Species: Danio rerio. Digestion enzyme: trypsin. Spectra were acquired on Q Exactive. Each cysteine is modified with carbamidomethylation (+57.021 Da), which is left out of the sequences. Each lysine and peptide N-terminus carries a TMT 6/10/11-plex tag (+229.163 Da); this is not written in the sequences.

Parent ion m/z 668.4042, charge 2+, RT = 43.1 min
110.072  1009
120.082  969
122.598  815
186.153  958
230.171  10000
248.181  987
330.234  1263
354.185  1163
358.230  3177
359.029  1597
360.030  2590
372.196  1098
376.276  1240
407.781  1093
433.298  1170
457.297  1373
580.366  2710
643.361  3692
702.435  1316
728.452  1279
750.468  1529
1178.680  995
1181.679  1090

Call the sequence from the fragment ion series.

The precursor at m/z 668.4042, charge 2+, has a neutral mass of 1334.794 Da.

The y-ion series, read from the C-terminus, with a start of 19.018 (water plus a proton):
y1 376.276: +357.258 = K(+229.16)
y2 433.298: +57.022 = G
y3 580.366: +147.068 = F
y5 750.468: +170.102 = possibly A + V, or G + L/I
From the last y ion to the intact peptide (MH+): 585.33 = a gap (residues unknown)

b ladder, read from the N-terminal end, beginning with a proton (1.007):
b1 358.230: +357.223 = Q with the terminal +229.16
b2 457.297: +99.067 = V
b? 643.361: +186.064 = possibly W, or A + D, or E + G

From b 457.297, y 750.468 and the neutral mass: 129.04 = E
From b 643.361, y 750.468 and the neutral mass: 57.02 = G
From b 643.361, y 580.366 and the neutral mass: 113.08 = L/I

The peptide assignment is QVEGIFGK, for which the calculated mass is 1334.796 Da. The mass differences alone cannot distinguish L from I.

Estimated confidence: 0.99
What each peak is:
- 230.171: whole tag
- 643.361: b4
- 358.230: b1
- 580.366: y3
- 750.468: y5
- 457.297: b2
- 330.234: a1
- 376.276: y1
- 433.298: y2
- 120.082: Imm-F